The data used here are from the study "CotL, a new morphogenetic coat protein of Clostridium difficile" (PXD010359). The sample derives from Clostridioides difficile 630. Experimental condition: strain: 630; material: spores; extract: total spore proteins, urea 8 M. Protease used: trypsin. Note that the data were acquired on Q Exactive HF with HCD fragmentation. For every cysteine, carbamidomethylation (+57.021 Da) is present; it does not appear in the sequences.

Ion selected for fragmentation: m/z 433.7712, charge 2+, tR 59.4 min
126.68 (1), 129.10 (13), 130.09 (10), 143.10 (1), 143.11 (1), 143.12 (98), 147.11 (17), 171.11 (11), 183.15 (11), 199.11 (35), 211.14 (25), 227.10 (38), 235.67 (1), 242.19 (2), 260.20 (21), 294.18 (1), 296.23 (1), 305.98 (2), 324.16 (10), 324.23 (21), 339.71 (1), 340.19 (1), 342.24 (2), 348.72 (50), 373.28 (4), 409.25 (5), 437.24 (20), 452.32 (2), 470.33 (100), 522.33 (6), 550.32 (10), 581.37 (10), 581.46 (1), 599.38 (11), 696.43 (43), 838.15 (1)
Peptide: GLPEPLLK
How sure: 99%
Next best: none
Mods: none
Chemical formula: C41H71N9O11
Intensity explained: 96%
Neutral mass: 865.528 Da
Residues whose order the peaks leave open: G1-L2
Annotated peaks: y1-H2O at 129.10, y1-NH3 at 130.09, a2 at 143.12, y1 at 147.11, b2 at 171.11, int(LP-CO) at 183.15, int(PE-CO) at 199.11, int(LP) at 211.14, int(PE) at 227.10, y4++ at 235.67, y2-H2O at 242.19, y2 at 260.20, int(PEP) at 324.16, int(PLL) at 324.23, y6-H2O++ at 339.71, int(LPE) at 340.19, y6++ at 348.72, y3 at 373.28, int(LPEP) at 437.24, y4-H2O at 452.32, y4 at 470.33, int(PEPLL) at 550.32, y5-H2O at 581.37, y5 at 599.38, y6 at 696.43